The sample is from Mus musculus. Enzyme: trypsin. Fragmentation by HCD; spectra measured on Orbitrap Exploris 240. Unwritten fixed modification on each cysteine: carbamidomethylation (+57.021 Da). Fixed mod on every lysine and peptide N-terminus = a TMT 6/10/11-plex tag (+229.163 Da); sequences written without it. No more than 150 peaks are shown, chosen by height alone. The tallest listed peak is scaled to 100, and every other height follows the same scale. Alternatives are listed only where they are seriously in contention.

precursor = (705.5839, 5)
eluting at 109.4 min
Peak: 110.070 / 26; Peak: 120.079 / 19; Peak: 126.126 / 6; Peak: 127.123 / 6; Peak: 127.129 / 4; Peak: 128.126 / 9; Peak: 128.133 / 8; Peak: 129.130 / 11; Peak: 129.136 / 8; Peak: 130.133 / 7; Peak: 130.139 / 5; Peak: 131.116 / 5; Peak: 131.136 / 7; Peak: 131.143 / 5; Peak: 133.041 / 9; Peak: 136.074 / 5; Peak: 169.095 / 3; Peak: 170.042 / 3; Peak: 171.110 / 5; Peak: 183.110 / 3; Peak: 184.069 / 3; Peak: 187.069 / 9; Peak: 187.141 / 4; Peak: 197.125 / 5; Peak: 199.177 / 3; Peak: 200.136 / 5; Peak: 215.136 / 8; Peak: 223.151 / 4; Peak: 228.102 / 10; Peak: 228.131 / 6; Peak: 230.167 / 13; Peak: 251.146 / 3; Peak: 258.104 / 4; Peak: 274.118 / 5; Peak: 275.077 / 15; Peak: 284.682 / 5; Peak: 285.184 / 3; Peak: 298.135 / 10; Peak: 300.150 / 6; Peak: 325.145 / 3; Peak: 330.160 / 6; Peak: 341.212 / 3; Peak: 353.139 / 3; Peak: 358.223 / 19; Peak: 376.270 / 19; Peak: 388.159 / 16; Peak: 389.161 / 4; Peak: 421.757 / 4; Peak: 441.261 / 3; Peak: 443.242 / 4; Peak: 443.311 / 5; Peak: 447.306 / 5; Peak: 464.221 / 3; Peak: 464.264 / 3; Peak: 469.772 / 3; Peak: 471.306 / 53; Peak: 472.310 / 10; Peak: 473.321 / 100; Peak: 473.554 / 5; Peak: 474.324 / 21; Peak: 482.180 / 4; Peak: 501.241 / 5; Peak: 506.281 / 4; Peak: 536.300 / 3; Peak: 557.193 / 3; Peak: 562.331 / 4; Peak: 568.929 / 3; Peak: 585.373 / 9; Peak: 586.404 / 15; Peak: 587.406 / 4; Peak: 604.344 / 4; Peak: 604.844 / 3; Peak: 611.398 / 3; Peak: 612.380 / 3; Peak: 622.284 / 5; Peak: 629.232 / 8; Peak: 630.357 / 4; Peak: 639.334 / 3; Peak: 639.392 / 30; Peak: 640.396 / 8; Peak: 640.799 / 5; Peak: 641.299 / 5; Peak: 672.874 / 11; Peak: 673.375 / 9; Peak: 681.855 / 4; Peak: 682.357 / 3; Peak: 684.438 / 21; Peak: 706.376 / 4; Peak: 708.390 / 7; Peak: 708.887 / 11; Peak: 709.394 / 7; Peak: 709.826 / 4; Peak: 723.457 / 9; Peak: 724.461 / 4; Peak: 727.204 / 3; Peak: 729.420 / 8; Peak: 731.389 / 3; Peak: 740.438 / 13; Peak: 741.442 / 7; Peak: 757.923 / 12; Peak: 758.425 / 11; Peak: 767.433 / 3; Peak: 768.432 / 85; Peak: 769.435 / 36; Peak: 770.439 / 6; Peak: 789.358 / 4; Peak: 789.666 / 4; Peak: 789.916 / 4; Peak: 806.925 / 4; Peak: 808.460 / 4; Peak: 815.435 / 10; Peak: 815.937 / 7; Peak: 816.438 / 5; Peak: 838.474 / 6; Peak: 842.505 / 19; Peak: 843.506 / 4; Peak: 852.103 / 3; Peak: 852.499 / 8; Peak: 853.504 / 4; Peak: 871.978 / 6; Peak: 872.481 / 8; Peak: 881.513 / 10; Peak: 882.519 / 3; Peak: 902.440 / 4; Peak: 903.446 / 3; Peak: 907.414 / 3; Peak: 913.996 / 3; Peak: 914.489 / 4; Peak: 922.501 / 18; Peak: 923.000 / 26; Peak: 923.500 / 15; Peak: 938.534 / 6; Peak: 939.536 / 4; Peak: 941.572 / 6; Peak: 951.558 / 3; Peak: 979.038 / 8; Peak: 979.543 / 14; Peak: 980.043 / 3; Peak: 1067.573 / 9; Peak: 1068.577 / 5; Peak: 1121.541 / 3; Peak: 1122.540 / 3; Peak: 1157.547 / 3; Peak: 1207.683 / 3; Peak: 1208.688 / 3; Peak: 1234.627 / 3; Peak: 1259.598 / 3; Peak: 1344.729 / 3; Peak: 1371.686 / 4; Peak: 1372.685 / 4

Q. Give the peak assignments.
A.
* 376.270 = y1
* 473.321 = y2
* 586.404 = y3
* 723.457 = y4
* 852.499 = y5
* 1207.683 = y8
* 604.344 = y8 2+
* 1344.729 = y9
* 672.874 = y9 2+
* 708.390 = y10 2+
* 757.923 = y11 2+
* 815.435 = y12 2+
* 871.978 = y13 2+
* 922.501 = y14 2+
* 979.038 = y15 2+
* 358.223 = b1
* 471.306 = b2
* 639.392 = b4
* 768.432 = b5
* 881.513 = b6
* 938.534 = b7
* 1067.573 = b8
* 806.925 = y12-NH3 2+
* 443.311 = a2
* 611.398 = a4
* 740.438 = a5
* 169.095 = int. PA
* 171.110 = int. IG
* 187.069 = int. GE
* 187.141 = int. IT-CO
* 197.125 = int. IT-H2O
* 200.136 = int. NL-CO
* 215.136 = int. IT
* 223.151 = int. HL-CO
* 228.131 = int. NL
* 251.146 = int. HL
* 274.118 = int. LC
* 275.077 = int. CN
* 298.135 = int. PAE
* 300.150 = int. EIG
* 330.160 = int. TLD
* 341.212 = int. NLI
* 388.159 = int. LCN
* 443.242 = int. ITLD
* 501.241 = int. LCNL
* 110.070 = imm H
* 133.041 = imm C(cam)
* 230.167 = tag ion
* 126.126 = tag reporter
* 127.123 = tag reporter
* 127.129 = tag reporter
* 128.126 = tag reporter
* 128.133 = tag reporter
* 129.130 = tag reporter
* 129.136 = tag reporter
* 130.133 = tag reporter
* 130.139 = tag reporter
* 131.136 = tag reporter
* 131.143 = tag reporter
* 389.161 = int. LCN isotope
* 472.310 = b2 isotope
* 474.324 = y2 isotope
* 587.406 = y3 isotope
* 604.844 = y8 2+ isotope
* 640.396 = b4 isotope
* 673.375 = y9 2+ isotope
* 708.887 = y10 2+ isotope
* 709.394 = y10 2+ 2nd isotope
* 724.461 = y4 isotope
* 741.442 = a5 isotope
* 758.425 = y11 2+ isotope
* 769.435 = b5 isotope
* 770.439 = b5 2nd isotope
* 815.937 = y12 2+ isotope
* 816.438 = y12 2+ 2nd isotope
* 853.504 = y5 isotope
* 872.481 = y13 2+ isotope
* 882.519 = b6 isotope
* 923.000 = y14 2+ isotope
* 923.500 = y14 2+ 2nd isotope
* 939.536 = b7 isotope
* 979.543 = y15 2+ isotope
* 980.043 = y15 2+ 2nd isotope
* 1068.577 = b8 isotope
* 1208.688 = y8 isotope

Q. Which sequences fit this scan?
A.
#1 QLPAEIGELCNLITLDVAHNQLEHLPK (confidence 0.99)

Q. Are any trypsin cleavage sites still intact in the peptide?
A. None present.

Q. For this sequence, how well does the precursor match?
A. Theoretical m/z = 705.5928, thus error = -12.6 ppm.

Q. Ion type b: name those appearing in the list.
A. b1, b2, b4, b5, b6, b7 and b8.